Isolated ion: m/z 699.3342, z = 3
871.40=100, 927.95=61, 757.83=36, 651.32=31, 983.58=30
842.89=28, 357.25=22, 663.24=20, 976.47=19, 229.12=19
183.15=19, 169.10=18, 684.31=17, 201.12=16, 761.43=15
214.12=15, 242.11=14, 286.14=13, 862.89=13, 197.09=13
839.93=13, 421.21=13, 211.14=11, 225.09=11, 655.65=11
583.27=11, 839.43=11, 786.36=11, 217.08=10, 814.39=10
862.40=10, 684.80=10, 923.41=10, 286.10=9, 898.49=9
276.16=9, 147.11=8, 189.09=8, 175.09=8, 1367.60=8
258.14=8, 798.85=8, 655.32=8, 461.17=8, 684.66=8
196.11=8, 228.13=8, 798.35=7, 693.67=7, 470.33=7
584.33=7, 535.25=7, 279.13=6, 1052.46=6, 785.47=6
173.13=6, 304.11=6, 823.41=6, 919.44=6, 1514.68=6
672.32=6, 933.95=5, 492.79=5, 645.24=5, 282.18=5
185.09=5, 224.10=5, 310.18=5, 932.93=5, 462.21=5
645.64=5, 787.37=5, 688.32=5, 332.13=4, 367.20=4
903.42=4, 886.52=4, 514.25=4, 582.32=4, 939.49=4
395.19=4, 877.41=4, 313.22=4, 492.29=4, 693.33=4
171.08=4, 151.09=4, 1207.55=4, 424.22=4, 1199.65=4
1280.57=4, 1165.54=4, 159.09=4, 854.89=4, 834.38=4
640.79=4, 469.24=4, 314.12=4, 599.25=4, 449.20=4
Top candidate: (+57.02)-SPLGGIFSDIEHNHC(+57.02)VEK (0.80)
Peak annotations: y1 at 147.11, int PL-28 at 183.15, int DI-28 at 201.12, int PL at 211.14, a2 at 214.12, b2-18 at 224.10, int LGG at 228.13, int DI at 229.12, b2 at 242.11, y2-18 at 258.14, y2 at 276.16, y7(2+) at 462.21, b5 at 469.24, y4 at 535.25, b6 at 582.32, y9(2+) at 583.27, y10(2+) at 640.79, y17(3+) at 651.32, y5 at 672.32, y11(2+) at 684.31, precursor-18(3+) at 693.33, precursor-17(3+) at 693.67, y12(2+) at 757.83, y6 at 786.36, y13(2+) at 814.39, y14-17(2+) at 834.38, y14(2+) at 842.89, y15-18(2+) at 862.40, y15-17(2+) at 862.89, y15(2+) at 871.40, y16-17(2+) at 919.44, y7 at 923.41, y16(2+) at 927.95, y17(2+) at 976.47, y8 at 1052.46, y9 at 1165.54, y10 at 1280.57, y11 at 1367.60, y12 at 1514.68

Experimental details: Sample organism: Saccharomyces cerevisiae. The study asks how nucleocytoplasmic shuttling of the yeast mRNA decay factor Xrn1, imported by the karyopherin Kap120 through two nuclear localization sequences, controls mRNA synthesis and decay. Proteomics runs profile the interactome of FLAG-tagged Xrn1 purified from yeast. Experimental condition: treatment: anti-FLAG pull-down (bait Xrn1-FLAG); extract: SDS-PAGE in-gel tryptic digest. The digest was prepared with trypsin. Fragmentation by HCD; spectra measured on Q Exactive.